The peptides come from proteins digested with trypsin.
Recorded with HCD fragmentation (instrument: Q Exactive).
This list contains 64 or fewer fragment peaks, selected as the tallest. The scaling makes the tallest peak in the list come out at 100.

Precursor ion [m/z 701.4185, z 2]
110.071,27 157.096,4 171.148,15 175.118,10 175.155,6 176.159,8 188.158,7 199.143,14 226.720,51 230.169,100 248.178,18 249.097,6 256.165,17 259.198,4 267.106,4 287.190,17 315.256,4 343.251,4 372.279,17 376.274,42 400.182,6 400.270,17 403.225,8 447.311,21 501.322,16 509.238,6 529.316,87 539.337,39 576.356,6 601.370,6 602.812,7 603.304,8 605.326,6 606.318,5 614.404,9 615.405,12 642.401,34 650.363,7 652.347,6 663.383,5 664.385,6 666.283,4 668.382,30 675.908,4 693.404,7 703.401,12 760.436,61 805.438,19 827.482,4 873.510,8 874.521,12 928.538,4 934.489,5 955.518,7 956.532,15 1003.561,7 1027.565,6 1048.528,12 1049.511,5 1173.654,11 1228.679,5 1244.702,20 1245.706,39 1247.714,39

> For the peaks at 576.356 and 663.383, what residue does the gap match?
The gap comes to 87.027. The residue that fits is serine (S), residue mass 87.032.

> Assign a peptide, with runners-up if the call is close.
(+229.16)-GLELPSEAK(+229.16) (near certain, 99%)

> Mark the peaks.
230.169: intact tag | 259.198: a1 | 287.190: b1 | 372.279: a2 | 376.274: y1 | 400.270: b2 | 447.311: y2 | 501.322: a3 | 529.316: b3 | 576.356: y3 | 614.404: a4 | 642.401: b4 | 663.383: y4 | 760.436: y5 | 873.510: y6 | 955.518: b7

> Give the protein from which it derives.
Adenylosuccinate lyase (At4g18440, Q8RY94), residues 498 to 506 (other genes whose proteins hold it: 2).

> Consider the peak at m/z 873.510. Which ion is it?
The identity of the m/z 873.510 peak is y6: the last 6 residues (LPSEAK), charge 1+.

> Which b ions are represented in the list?
b1, b2, b3, b4 and b7.